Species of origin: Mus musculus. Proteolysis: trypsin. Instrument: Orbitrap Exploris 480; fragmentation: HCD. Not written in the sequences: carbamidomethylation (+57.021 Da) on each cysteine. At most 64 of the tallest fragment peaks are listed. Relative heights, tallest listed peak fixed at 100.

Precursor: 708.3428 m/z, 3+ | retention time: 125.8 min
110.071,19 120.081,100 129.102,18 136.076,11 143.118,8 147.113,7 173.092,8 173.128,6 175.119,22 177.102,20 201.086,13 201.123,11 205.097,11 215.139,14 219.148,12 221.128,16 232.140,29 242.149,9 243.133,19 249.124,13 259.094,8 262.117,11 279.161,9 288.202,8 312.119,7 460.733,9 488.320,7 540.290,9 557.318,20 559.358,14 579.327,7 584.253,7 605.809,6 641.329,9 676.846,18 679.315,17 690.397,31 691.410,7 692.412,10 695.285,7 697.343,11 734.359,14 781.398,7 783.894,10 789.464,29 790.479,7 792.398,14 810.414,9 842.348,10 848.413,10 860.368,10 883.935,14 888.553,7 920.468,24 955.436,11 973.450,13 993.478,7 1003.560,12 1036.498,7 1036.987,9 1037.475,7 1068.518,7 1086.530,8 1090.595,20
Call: QQQIQAMDEMDILQYIR (0.90)
Modifications: none | Mass error: -5.7 ppm | Bonds covered: 4 of 16 | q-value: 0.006 | Source protein: HCLS1-binding protein 3 (Hs1bp3, Q3TC93) | Protein positions: 366-382 | Organism: Mus musculus
Peak annotations: imm. Y at 136.076, y1 at 175.119, y2 at 288.202, y4 at 579.327, y5 at 692.412
Probably mixed in: VQHQDALQISDVVMASLLR (3+, m/z 708.38): y4 at 488.320, y5 at 559.358, b6 at 679.315, y6 at 690.397, y7 at 789.464, b7 at 792.398, y9 at 1003.560, y10 at 1090.595